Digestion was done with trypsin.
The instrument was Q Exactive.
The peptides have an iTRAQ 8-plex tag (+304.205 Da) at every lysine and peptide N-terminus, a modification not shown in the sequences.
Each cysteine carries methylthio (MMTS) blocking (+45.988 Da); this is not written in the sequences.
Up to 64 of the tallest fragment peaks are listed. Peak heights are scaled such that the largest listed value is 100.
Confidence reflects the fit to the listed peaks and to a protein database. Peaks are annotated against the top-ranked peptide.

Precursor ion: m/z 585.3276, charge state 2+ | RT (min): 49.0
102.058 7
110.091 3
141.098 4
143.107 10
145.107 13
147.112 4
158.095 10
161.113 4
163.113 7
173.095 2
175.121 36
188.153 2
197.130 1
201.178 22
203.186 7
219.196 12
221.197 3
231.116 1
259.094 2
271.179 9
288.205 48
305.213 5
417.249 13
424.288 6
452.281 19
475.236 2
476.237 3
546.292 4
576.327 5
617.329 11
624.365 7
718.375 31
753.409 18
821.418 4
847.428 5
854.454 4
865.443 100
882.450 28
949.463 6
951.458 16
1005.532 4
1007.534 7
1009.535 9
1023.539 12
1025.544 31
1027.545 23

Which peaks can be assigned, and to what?
y1-NH3 = 158.10 | internal TA = 173.10 | y1 = 175.12 | internal EE = 259.09 | y2-NH3 = 271.18 | y2 = 288.21 | intact tag = 305.21 | y3 = 417.25 | a1 = 424.29 | b1 = 452.28 | y4 = 546.29 | precursor-H2O++ = 576.33 | y5 = 617.33 | b3 = 624.37 | y6 = 718.38 | b4 = 753.41 | a5 = 854.45 | b5 = 882.45

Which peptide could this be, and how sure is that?
FTAEELR (prob. 99%)

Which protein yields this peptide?
Uncharacterized protein (Lalb_Chr03g0031761, A0A6A5PHI4, Lupinus albus), residues 4 to 10; it is shared, with other genes numbering 5.

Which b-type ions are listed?
b1, b3, b4 and b5.

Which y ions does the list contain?
y1, y2, y3, y4, y5 and y6.

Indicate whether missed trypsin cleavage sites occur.
No.